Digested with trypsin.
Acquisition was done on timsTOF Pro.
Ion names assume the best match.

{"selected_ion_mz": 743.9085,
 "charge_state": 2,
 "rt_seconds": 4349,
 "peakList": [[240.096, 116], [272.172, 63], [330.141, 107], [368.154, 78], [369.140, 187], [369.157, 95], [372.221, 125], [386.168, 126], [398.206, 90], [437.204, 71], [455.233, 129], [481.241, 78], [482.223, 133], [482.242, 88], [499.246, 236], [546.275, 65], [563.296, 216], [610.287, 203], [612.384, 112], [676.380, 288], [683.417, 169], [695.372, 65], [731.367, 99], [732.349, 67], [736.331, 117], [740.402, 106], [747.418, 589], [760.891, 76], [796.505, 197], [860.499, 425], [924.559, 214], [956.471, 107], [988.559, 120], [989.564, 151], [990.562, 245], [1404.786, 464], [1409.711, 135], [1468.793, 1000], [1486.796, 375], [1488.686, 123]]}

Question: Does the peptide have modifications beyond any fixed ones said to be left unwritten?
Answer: Yes, the peptide bears oxidation on M10.

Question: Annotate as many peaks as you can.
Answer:
747.418 → y6
860.499 → y7
1486.796 → parent
676.380 → y5
499.246 → b4
563.296 → y4
924.559 → y8-CH4SO
610.287 → b5-NH3
796.505 → y7-CH4SO
369.140 → b3-NH3
683.417 → y6-CH4SO
482.223 → b4-NH3
386.168 → b3
988.559 → y8
240.096 → b2-NH3
612.384 → y5-CH4SO
740.402 → b6
368.154 → b3-H2O
481.241 → b4-H2O
546.275 → y4-NH3

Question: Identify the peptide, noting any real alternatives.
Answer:
#1 QQEIQIALQM(+15.99)IR (99%)

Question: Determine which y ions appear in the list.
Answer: y4, y5, y6, y7 and y8.

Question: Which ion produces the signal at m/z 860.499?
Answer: m/z: 860.499 | Ion: y7 | Description: the last 7 residues (IALQMIR), charge 1+